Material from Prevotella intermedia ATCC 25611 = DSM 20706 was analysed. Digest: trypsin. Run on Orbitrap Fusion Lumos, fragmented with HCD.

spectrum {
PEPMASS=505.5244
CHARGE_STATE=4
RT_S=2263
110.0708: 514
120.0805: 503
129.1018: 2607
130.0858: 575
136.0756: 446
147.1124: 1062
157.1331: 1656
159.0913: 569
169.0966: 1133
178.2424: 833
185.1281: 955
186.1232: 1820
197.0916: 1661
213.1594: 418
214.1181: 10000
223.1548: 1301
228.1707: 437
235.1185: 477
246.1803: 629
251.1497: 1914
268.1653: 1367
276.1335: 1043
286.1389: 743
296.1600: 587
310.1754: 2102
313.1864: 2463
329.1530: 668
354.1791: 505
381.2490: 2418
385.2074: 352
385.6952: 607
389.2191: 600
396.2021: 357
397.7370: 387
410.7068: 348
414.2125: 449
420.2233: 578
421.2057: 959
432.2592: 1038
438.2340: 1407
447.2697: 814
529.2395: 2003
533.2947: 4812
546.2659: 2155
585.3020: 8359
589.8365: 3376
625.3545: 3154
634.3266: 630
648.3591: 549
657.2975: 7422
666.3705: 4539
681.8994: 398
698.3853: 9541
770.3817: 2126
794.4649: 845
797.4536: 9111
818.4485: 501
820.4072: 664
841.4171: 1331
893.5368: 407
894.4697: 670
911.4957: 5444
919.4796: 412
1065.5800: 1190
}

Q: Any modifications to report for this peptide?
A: No, nothing to report.

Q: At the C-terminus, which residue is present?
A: Lysine, K.

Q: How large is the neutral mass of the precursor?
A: Applying (m/z − 1.00728) × 4 yields 2018.068 Da.

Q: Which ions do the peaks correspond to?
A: 147.1124 is y1 +K, 246.1803 is y2 +V, 432.2592 is y3 +W, 666.3705 is y5 +PH, 794.4649 is y6 +K, 397.7370 is y6²⁺, 893.5368 is y7 +V, 447.2697 is y7²⁺, 1065.5800 is y9 +GD, 533.2947 is y9²⁺, 589.8365 is y10²⁺ +L, 625.3545 is y11²⁺ +A, 681.8994 is y12²⁺ +L, 251.1497 is b2 +HI, 414.2125 is b3 +Y, 529.2395 is b4 +D, 657.2975 is b5 +Q, 329.1530 is b5²⁺, 770.3817 is b6 +L, 385.6952 is b6²⁺, 841.4171 is b7 +A, 129.1018 is y1-H2O, 130.0858 is y1-NH3, 228.1707 is y2-H2O, 389.2191 is y6-NH3²⁺, 396.2021 is b3-H2O, 223.1548 is a2, 286.1389 is internal-LGD, 313.1864 is internal-QLA, 385.2074 is internal-LGDV, 110.0708 is immonium H, 136.0756 is immonium Y, 159.0913 is immonium W

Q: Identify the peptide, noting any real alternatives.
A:
1. HIYDQLALGDVKPHWVK - 0.99